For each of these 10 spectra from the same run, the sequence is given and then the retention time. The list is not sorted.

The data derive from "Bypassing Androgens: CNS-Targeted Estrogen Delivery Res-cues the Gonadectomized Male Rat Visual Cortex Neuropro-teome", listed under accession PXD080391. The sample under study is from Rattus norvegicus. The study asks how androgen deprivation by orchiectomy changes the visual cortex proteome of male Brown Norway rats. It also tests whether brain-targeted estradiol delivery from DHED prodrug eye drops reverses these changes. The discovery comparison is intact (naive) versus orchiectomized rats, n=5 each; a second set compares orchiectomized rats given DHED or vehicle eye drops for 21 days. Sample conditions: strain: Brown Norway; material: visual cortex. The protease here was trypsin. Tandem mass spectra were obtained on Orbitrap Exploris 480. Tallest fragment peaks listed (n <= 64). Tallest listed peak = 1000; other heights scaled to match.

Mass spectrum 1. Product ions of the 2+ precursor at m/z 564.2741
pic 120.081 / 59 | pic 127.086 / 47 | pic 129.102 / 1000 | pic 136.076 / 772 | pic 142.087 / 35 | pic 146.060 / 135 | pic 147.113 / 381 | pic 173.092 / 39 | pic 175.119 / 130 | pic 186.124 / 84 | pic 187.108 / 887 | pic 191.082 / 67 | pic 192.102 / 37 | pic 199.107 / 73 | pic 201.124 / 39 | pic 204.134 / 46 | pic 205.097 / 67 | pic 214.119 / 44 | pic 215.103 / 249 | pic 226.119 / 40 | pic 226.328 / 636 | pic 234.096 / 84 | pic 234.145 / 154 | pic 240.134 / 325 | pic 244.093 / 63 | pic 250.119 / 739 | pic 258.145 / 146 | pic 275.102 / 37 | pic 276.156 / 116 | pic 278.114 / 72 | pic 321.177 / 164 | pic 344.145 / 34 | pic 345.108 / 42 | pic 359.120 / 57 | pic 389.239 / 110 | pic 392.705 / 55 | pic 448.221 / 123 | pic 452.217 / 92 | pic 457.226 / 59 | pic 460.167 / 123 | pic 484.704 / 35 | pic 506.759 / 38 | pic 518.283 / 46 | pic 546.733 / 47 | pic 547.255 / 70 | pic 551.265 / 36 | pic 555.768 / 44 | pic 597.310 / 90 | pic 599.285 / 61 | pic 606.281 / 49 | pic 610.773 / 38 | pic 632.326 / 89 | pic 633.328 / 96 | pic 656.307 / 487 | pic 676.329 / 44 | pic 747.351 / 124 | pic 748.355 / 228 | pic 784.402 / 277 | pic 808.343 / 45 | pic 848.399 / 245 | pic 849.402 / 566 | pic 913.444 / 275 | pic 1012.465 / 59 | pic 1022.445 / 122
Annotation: y1 = 147.113 | y2 = 234.145 | y3 = 321.177 | y4 = 452.217 | y5 = 599.285 | y6 = 656.307 | y7 = 784.402 | y7^2 = 392.705 | y8 = 913.444 | y8^2 = 457.226 | y9^2 = 506.759 | b2 = 215.103 | b3 = 344.145 | b6 = 676.329 | y1-H2O = 129.102 | y8-H2O^2 = 448.221 | a2 = 187.108 | imm(F) = 120.081
Likeliest peptide: DVEKGFMSSK
Conf.: secure, 99%
Retention time: 31.0 min

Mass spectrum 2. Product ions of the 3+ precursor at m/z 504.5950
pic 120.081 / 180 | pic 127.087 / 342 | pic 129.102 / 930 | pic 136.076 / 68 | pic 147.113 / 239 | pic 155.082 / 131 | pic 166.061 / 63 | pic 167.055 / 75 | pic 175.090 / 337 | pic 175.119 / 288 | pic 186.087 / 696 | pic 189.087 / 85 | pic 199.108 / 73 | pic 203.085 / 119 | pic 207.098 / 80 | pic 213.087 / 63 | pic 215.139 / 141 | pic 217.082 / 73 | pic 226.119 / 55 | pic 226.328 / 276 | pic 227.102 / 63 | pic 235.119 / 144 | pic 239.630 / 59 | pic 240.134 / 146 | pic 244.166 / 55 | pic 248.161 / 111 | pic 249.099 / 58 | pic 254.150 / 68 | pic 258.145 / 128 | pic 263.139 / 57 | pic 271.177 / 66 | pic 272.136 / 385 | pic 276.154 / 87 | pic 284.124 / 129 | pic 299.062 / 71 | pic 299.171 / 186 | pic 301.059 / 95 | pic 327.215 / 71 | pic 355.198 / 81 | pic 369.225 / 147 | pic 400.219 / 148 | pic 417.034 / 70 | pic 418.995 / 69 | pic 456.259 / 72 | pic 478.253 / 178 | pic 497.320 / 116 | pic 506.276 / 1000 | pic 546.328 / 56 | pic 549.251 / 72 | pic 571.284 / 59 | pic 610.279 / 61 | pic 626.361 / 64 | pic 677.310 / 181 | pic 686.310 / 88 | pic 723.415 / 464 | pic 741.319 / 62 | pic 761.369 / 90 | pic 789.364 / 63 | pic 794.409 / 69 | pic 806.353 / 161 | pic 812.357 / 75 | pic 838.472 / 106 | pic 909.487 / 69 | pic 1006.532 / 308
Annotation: y1 = 175.119 | y3 = 369.225 | y4 = 497.320 | y5 = 626.361 | y6 = 723.415 | y8 = 909.487 | y9 = 1006.532 | b2 = 272.136 | b7 = 789.364 | a7 = 761.369
Likeliest peptide: RDPHPGEPEKPPR
Conf.: secure, 99%
Retention time: 15.5 min

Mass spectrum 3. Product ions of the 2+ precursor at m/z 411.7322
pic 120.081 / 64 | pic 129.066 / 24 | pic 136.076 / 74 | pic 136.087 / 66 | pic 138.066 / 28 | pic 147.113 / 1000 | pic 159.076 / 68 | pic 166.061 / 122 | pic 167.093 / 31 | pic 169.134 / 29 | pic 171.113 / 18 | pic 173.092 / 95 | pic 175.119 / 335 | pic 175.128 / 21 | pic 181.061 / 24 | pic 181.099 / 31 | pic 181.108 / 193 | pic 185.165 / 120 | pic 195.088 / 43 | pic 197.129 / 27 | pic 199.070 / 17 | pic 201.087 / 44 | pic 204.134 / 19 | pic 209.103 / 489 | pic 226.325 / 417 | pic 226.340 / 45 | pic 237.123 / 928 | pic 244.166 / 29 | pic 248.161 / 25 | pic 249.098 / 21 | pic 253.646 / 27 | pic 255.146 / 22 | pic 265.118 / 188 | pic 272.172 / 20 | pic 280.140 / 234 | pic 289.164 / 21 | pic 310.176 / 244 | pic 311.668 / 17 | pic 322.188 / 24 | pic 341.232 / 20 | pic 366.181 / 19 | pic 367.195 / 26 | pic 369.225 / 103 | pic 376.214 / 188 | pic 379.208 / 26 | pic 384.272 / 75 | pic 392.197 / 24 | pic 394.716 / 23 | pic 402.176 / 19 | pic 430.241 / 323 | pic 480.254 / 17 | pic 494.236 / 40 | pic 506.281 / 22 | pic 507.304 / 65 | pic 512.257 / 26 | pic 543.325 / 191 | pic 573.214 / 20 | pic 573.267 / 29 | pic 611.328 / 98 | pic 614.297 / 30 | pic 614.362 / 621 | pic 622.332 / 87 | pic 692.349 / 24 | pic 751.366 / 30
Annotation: y1 = 175.119 | y4 = 430.241 | y5 = 543.325 | y6 = 614.362 | y7^2 = 376.214 | b2 = 209.103 | b3 = 280.140 | a2 = 181.108 | internal HAL = 322.188
Likeliest peptide: AHALPGTR
Conf.: secure, 98%
Retention time: 15.0 min

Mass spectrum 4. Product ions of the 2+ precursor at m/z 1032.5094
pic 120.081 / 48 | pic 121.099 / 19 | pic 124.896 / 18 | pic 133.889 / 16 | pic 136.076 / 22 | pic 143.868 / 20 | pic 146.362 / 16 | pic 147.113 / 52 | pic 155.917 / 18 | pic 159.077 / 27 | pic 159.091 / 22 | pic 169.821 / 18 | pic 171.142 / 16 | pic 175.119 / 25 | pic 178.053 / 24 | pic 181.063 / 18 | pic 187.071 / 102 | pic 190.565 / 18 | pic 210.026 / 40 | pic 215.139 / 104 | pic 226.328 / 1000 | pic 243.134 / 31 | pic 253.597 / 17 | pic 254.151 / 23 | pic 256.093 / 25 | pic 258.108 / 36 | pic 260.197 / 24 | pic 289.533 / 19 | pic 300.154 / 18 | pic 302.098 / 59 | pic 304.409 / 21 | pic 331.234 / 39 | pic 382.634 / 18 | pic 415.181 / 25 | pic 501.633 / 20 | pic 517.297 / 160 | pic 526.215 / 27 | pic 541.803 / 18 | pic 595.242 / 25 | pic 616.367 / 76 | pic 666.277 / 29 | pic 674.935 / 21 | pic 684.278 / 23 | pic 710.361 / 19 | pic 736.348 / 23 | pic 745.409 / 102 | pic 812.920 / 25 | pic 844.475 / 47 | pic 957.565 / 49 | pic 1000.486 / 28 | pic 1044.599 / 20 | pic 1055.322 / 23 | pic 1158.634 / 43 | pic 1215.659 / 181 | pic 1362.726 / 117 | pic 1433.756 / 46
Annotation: y1 = 147.113 | y2 = 260.197 | y3 = 331.234 | y5 = 517.297 | y6 = 616.367 | y7 = 745.409 | y8 = 844.475 | y9 = 957.565 | y10 = 1044.599 | y11 = 1158.634 | y12 = 1215.659 | y13 = 1362.726 | y14 = 1433.756 | b2 = 243.134 | b3 = 300.154 | b5-H2O = 526.215 | b7-H2O = 684.278 | a2 = 215.139 | internal GEA = 258.108 | internal GED = 302.098 | internal LGED = 415.181 | imm(F) = 120.081
Likeliest peptide: ELGEDSAFGNSLVEVGEALK
Conf.: secure, 99%
Retention time: 90.6 min

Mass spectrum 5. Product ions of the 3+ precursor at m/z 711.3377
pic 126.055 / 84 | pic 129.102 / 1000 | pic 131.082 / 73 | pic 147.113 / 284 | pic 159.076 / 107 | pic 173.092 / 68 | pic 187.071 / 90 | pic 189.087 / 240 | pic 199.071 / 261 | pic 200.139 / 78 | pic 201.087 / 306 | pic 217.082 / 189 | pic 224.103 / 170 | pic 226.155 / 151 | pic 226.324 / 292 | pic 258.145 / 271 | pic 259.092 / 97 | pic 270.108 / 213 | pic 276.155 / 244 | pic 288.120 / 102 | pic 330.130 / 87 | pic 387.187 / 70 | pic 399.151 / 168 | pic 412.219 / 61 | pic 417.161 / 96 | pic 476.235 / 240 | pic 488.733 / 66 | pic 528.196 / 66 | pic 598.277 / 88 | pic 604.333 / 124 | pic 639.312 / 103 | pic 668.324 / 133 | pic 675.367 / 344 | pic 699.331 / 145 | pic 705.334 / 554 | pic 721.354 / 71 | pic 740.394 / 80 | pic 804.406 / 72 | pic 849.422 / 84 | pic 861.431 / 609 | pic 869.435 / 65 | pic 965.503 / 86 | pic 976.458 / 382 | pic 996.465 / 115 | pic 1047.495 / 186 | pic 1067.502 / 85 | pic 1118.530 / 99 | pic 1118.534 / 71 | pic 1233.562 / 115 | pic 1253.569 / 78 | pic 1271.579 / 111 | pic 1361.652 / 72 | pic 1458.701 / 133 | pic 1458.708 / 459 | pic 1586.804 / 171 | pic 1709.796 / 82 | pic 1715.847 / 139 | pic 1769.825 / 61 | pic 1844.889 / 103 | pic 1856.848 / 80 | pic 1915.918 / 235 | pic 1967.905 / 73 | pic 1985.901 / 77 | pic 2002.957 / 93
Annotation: y1 = 147.113 | y2 = 276.155 | y4 = 476.235 | y5 = 604.333 | y6 = 675.367 | y7 = 804.406 | y8 = 861.431 | y9 = 976.458 | y9^2 = 488.733 | y10 = 1047.495 | y11 = 1118.534 | y12 = 1233.562 | y13 = 1361.652 | y14 = 1458.708 | y15 = 1586.804 | y16 = 1715.847 | y17 = 1844.889 | y18 = 1915.918 | y18^3 = 639.312 | y19 = 2002.957 | y19^3 = 668.324 | b2 = 217.082 | b3 = 288.120 | b4 = 417.161 | b12 = 1271.579 | b18 = 1856.848 | b19 = 1985.901 | y1-H2O = 129.102 | y2-H2O = 258.145 | y3-H2O = 387.187 | y16-H2O^2 = 849.422 | b2-H2O = 199.071 | b3-H2O = 270.108 | b4-H2O = 399.151 | b5-H2O = 528.196 | b9-H2O = 996.465 | b10-H2O = 1067.502 | b12-H2O = 1253.569 | b17-H2O = 1709.796 | a2 = 189.087 | precursor-H2O^3 = 705.334 | internal SA-CO = 131.082 | internal SA = 159.076 | internal AE-CO = 173.092 | internal DA = 187.071 | internal AK = 200.139 | internal AE = 201.087 | internal KP = 226.155 | internal EE = 259.092 | internal AEE = 330.130 | internal PKDA = 412.219
Likeliest peptide: ESAEEKPKDAADGEAKAEEK
Conf.: secure, 99%
Retention time: 21.8 min

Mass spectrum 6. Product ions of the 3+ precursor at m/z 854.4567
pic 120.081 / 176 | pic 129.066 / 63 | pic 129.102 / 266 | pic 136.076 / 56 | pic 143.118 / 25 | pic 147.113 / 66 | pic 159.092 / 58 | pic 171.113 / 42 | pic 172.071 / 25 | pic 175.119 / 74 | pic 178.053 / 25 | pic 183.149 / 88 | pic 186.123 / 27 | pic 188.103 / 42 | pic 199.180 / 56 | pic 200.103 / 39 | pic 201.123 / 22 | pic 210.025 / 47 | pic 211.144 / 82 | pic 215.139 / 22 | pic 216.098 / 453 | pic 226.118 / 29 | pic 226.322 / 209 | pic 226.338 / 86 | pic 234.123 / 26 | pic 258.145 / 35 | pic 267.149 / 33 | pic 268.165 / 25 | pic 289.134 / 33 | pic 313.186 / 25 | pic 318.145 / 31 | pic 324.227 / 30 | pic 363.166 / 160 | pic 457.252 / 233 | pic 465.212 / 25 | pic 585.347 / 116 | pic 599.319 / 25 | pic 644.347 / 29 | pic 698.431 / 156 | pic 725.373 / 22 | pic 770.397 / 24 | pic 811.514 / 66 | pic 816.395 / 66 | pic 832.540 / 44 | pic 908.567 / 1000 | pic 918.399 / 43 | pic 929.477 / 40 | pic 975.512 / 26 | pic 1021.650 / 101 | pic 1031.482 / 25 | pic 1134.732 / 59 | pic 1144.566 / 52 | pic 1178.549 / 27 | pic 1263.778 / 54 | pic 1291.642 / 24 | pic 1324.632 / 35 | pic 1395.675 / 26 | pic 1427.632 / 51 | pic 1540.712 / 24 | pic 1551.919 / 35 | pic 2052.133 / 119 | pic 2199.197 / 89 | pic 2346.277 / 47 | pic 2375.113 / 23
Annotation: y1 = 175.119 | y4 = 457.252 | y5 = 585.347 | y6 = 698.431 | y7 = 811.514 | y8 = 908.567 | y9 = 1021.650 | y10 = 1134.732 | y11 = 1263.778 | y18 = 2052.133 | y19 = 2199.197 | y20 = 2346.277 | b2 = 216.098 | b3 = 363.166 | b12 = 1427.632 | b13 = 1540.712 | a2 = 188.103 | internal LP-CO = 183.149 | internal LP = 211.144 | internal PQ = 226.118 | internal KE = 258.145 | internal C[Carbamidomethyl]K = 289.134 | internal LLP = 324.227 | imm(F) = 120.081
Likeliest peptide: TNFFGTQDVC[Carbamidomethyl]KELLPIIKPQGR
Conf.: secure, 99%
Retention time: 78.4 min

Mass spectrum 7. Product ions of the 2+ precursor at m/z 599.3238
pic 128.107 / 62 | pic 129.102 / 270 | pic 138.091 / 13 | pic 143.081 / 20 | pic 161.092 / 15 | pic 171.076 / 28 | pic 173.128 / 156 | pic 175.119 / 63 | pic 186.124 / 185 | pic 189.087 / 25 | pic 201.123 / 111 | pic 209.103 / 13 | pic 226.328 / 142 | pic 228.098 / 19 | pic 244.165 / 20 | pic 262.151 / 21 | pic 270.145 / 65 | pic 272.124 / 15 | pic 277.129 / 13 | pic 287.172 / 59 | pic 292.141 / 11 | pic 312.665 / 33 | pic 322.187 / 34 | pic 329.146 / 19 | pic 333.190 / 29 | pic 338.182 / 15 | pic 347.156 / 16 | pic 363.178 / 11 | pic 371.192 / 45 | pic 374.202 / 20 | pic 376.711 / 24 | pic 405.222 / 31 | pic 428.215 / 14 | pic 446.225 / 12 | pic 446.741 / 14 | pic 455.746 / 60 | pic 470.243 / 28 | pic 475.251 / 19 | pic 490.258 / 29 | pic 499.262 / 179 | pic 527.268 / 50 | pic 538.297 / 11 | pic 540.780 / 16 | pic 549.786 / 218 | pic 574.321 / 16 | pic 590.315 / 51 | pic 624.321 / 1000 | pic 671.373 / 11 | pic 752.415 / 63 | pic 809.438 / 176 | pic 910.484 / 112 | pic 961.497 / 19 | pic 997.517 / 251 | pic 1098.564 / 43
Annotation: y1 = 175.119 | y2 = 262.151 | y3 = 333.190 | y4 = 470.243 | y5 = 527.268 | y6 = 624.321 | y6^2 = 312.665 | y7 = 752.415 | y7^2 = 376.711 | y8 = 809.438 | y8^2 = 405.222 | y9 = 910.484 | y9^2 = 455.746 | y10 = 997.517 | y10^2 = 499.262 | y11 = 1098.564 | y11^2 = 549.786 | b2 = 201.123 | b5 = 446.225 | b6 = 574.321 | b7 = 671.373 | y9-H2O^2 = 446.741 | y10-H2O^2 = 490.258 | y11-H2O^2 = 540.780 | b3-H2O = 270.145 | b4-H2O = 371.192 | b5-H2O = 428.215 | a2 = 173.128 | precursor-H2O^2 = 590.315 | internal TS-CO = 161.092 | internal TS-H2O = 171.076 | internal GK = 186.124 | internal TS = 189.087 | internal HA = 209.103 | internal TGK = 287.172 | internal PGH = 292.141 | internal TSTG = 347.156 | internal PGHA = 363.178 | internal STGK = 374.202
Likeliest peptide: VTSTGKPGHASR
Conf.: probable, 90%
Retention time: 5.6 min

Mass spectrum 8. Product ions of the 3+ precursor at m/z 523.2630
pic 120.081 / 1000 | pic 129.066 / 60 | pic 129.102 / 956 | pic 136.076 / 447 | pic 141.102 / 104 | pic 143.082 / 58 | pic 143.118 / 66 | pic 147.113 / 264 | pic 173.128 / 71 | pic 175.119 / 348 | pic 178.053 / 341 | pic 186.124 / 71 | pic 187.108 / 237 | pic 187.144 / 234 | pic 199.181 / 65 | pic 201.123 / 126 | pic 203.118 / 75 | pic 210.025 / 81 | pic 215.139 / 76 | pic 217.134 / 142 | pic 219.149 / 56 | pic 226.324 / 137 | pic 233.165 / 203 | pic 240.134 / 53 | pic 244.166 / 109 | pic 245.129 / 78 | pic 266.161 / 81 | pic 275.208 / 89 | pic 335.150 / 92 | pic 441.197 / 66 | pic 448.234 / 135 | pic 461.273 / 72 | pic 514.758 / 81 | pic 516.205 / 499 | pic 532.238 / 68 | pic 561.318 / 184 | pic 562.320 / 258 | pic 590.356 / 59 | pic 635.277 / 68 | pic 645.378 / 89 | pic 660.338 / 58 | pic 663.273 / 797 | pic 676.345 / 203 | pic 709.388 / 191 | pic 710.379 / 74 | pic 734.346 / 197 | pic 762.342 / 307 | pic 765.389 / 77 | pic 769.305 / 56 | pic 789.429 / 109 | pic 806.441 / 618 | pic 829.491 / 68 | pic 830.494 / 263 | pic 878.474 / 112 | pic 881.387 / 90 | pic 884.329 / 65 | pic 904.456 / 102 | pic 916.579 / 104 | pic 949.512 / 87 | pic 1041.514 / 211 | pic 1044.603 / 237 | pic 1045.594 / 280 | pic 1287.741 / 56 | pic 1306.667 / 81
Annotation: y1 = 147.113 | y2 = 275.208 | y4 = 461.273 | y5 = 562.320 | y6 = 709.388 | y7 = 806.441 | b4 = 516.205 | b5 = 663.273 | b6 = 762.342 | y1-H2O = 129.102 | a5 = 635.277 | a6 = 734.346 | internal PFTGE = 532.238 | internal PFTGEK = 660.338 | imm(F) = 120.081
Likeliest peptide: DREDFVPFTGEKK
Conf.: secure, 99%
Retention time: 42.4 min

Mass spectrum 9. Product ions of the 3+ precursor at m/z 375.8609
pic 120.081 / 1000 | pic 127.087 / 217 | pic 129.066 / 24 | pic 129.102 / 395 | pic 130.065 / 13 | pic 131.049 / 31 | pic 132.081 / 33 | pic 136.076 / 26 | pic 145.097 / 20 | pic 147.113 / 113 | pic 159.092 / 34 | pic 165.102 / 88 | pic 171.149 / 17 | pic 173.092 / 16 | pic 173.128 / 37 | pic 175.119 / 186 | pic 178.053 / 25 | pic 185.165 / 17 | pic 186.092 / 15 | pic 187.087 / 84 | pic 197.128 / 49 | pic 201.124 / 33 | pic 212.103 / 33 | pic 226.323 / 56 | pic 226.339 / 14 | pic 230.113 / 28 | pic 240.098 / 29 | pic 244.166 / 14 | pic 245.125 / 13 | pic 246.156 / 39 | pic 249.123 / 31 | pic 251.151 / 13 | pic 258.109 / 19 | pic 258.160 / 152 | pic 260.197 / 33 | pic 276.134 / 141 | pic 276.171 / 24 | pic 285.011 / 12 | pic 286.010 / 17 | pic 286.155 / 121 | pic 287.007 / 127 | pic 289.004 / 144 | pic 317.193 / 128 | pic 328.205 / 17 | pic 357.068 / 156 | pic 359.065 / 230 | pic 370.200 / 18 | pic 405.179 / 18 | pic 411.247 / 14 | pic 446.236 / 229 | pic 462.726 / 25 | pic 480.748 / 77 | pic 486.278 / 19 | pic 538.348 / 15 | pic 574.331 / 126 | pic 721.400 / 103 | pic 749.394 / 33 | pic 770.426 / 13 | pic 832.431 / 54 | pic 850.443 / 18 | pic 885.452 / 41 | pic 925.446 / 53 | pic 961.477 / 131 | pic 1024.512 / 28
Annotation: y1 = 175.119 | y2 = 246.156 | y3 = 317.193 | y4 = 446.236 | y5 = 574.331 | y6 = 721.400 | y7 = 850.443 | b2 = 276.134 | b3 = 405.179 | y7-H2O = 832.431 | y8-NH3 = 961.477 | y8-H2O^2 = 480.748 | internal QE-CO = 230.113 | internal QE-H2O = 240.098 | internal QE = 258.109 | internal FK = 276.171 | imm(F) = 120.081
Likeliest peptide: FQEFKEAAR
Conf.: secure, 99%
Retention time: 28.2 min

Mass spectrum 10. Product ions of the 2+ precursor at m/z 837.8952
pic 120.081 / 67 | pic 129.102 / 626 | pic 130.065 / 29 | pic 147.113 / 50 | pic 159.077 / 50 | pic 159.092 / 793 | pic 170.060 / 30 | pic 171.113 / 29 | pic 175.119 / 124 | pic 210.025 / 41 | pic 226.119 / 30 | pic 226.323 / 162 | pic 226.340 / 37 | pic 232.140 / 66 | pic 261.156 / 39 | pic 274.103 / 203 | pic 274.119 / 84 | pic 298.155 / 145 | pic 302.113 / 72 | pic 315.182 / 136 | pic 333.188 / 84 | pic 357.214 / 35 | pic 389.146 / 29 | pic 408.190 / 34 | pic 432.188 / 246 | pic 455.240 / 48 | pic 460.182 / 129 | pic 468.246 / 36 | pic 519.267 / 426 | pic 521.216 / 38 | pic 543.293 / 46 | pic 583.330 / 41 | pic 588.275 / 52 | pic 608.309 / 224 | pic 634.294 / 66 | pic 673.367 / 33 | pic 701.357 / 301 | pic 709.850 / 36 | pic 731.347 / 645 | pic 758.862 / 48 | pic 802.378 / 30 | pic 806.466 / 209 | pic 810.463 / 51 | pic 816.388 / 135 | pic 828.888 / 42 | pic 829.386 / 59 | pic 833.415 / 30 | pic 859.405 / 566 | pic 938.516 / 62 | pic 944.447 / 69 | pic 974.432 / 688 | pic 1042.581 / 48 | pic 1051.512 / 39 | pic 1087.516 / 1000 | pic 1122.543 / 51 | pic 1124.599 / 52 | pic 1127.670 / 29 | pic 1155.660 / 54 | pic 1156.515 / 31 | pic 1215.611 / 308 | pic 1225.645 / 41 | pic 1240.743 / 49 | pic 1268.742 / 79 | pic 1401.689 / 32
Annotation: y1 = 175.119 | y2 = 232.140 | y3 = 333.188 | y4 = 519.267 | y5 = 634.294 | y6 = 731.347 | y7 = 859.405 | y8 = 974.432 | y9 = 1087.516 | y10 = 1215.611 | y10^2 = 608.309 | y11 = 1401.689 | y12^2 = 758.862 | y13^2 = 802.378 | b2 = 159.077 | b3 = 274.103 | b4 = 460.182 | b5 = 588.275 | b6 = 701.357 | b7 = 816.388 | b8 = 944.447 | a4 = 432.188 | a6 = 673.367 | precursor-H2O^2 = 828.888 | precursor-NH3^2 = 829.386 | internal QP = 226.119 | internal DW-CO = 274.119 | internal DW = 302.113 | internal WK = 315.182 | internal KLD = 357.214 | internal SDW = 389.146 | internal DWKL = 543.293 | imm(W) = 159.092
Likeliest peptide: ASDWKLDQPDWTGR
Conf.: secure, 99%
Retention time: 59.1 min